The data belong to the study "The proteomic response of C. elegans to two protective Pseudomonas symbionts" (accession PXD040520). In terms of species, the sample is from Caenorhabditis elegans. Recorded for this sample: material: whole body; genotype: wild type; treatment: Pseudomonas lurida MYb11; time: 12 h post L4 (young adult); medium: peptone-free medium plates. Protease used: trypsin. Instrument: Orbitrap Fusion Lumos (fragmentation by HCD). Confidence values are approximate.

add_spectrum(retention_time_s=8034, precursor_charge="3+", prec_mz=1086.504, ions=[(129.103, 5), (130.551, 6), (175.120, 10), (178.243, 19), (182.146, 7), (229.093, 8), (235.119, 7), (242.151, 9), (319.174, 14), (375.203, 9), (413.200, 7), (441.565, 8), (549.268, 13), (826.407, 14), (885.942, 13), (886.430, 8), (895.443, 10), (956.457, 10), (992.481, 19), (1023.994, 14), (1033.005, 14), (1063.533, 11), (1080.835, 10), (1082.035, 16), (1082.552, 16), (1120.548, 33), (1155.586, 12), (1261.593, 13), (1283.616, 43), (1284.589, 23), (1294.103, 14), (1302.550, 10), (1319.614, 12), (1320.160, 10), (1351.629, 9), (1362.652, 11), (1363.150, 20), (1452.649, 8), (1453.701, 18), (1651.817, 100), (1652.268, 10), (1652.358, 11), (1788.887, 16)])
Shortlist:
#1 AGINNSDM[+15.9949]EFVQFHPTGIYGAGC[+57.0215]LITEGSR - high
Modifications: oxidation on M8 and carbamidomethylation on C23
Chemical formula: C140H213N39O47S2
Calculated monoisotopic mass: 3256.4917 Da
Explained intensity: 65%
Bonds covered: 13 of 29
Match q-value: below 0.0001
Protein match: Succinate dehydrogenase [ubiquinone] flavoprotein subunit, mitochondrial (sdha-1, Q09508)
Protein positions: 264-293
Species: Caenorhabditis elegans
Neutral mass: 3256.490 Da
Peak labels:
1651.817 y16
1283.616 y12
1120.548 y11
1284.589 y23-H2O(2+)
992.481 y9
1453.701 y14
1082.035 y20(2+)
1788.887 y17
826.407 y16(2+)
319.174 y3
1023.994 y19-NH3(2+)
549.268 y5
885.942 y17-H2O(2+)
1155.586 y21(2+)
1063.533 y10
1080.835 prec-NH3(3+)
175.120 y1
375.203 internal FVQ
242.151 b3
886.430 y17-NH3(2+)
229.093 internal NN
235.119 internal HP